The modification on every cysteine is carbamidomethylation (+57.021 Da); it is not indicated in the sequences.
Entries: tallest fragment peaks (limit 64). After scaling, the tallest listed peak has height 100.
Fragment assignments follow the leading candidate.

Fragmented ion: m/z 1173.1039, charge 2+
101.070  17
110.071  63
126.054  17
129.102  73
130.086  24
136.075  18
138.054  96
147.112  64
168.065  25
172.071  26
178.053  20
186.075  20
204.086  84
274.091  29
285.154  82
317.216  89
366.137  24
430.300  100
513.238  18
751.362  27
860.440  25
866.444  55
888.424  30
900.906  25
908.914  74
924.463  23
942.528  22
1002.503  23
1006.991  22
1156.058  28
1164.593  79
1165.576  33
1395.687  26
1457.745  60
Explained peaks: 147.112 = y_1; 317.216 = y_3; 430.300 = y_4; 942.528 = y_9; 866.444 = y_15++; 172.071 = b_2; 285.154 = b_3; 751.362 = b_7; 888.424 = b_8; 908.914 = b_16++; 129.102 = y_1-H2O; 130.086 = y_1-NH3; 101.070 = Q immonium; 110.071 = H immonium
Top candidate: NGLLTDHHICEINGQNVIGLK
Match confidence: near certain
Explained intensity: 52% | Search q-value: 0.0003 | Source protein: Syntenin-1 (Sdcbp, O08992) | Organism: Mus musculus | Neutral mass: 2344.193 Da | Order not fixed by the main ion series: N1-G2, L4-D6, I9-I12, N13-N16, G19-L20

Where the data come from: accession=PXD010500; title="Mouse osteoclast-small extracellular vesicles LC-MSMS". The sample derives from Mus musculus. Experimental condition: strain: RAW264.7; material: small extracellular vesicles from maturing osteoclasts; treatment: RANKL 100 ng/mL and M-CSF 10 ng/mL; medium: alpha-MEM with 10% FBS; extract: 100,000 g pellet, tryptic digest. Protease used: trypsin. MS/MS acquired on Q Exactive.